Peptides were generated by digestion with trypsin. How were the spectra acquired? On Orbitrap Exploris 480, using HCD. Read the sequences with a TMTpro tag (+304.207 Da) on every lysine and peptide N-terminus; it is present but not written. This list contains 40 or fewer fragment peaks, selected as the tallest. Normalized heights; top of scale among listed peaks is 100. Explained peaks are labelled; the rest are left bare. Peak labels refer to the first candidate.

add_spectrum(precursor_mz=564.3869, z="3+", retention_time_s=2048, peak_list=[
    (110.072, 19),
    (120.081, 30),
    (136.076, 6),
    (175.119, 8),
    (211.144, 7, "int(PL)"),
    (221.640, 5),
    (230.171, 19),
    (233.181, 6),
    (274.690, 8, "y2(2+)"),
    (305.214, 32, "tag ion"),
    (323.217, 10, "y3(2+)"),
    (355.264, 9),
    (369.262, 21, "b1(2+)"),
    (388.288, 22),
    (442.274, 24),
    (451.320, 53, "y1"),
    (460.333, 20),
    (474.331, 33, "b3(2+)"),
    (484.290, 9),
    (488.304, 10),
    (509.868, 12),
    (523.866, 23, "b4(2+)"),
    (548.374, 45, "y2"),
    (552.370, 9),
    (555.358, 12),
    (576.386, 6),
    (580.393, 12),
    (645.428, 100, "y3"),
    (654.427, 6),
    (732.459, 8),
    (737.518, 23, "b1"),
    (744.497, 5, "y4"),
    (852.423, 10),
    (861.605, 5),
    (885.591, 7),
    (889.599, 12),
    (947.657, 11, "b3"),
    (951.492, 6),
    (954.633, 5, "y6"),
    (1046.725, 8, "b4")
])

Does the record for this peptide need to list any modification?
No, nothing to report.

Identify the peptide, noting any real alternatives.
KPLVPPK
Assignment confidence: very high

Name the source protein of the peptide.
Amyloid beta A4 precursor protein-binding family B member 1-interacting protein (Apbb1ip, Q8R5A3), residues 630 to 636.

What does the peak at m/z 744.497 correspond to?
mz=744.497; ion=y4; description=the last 4 residues (VPPK), charge 1+